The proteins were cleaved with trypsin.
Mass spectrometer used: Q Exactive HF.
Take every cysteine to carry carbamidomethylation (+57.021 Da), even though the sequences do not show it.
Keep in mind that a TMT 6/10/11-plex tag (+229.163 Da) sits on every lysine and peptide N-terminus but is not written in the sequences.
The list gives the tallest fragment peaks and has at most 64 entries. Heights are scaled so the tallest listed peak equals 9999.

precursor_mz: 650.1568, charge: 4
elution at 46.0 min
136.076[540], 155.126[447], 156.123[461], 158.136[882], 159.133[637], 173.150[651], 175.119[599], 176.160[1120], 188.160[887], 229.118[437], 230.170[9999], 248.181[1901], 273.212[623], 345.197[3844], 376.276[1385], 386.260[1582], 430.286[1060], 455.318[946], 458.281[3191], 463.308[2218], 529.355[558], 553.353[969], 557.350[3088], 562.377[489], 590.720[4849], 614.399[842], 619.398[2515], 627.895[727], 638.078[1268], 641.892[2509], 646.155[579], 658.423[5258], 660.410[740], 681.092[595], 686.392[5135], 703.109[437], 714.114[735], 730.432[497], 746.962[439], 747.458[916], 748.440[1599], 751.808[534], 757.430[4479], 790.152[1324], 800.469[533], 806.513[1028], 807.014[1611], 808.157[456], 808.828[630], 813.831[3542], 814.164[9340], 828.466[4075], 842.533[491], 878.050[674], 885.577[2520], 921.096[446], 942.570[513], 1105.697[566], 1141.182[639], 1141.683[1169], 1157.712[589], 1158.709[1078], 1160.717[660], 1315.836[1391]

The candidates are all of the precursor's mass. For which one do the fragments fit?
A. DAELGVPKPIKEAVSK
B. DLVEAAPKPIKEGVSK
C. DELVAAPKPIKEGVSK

B
The b and y ion matches total 5 for A, 26 for B and 22 for C.

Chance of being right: 0.99
Marked peaks:
ion	m/z
internal-VE	229.118
tag ion	230.170
b1	345.197
y1	376.276
a2	430.286
internal-PK	455.318
b2	458.281
y2	463.308
a3	529.355
y6²⁺	553.353
b3	557.350
y3	562.377
y10³⁺	590.720
y11³⁺	614.399
y4	619.398
y12³⁺	638.078
b8²⁺	641.892
y8²⁺	658.423
b12³⁺	660.410
y13³⁺	681.092
b4	686.392
y14³⁺	714.114
y5-H2O	730.432
b10²⁺	746.962
y5	748.440
y15³⁺	751.808
b5	757.430
a6	800.469
b6	828.466
y10²⁺	885.577
y11²⁺	921.096
y6	1105.697
y8	1315.836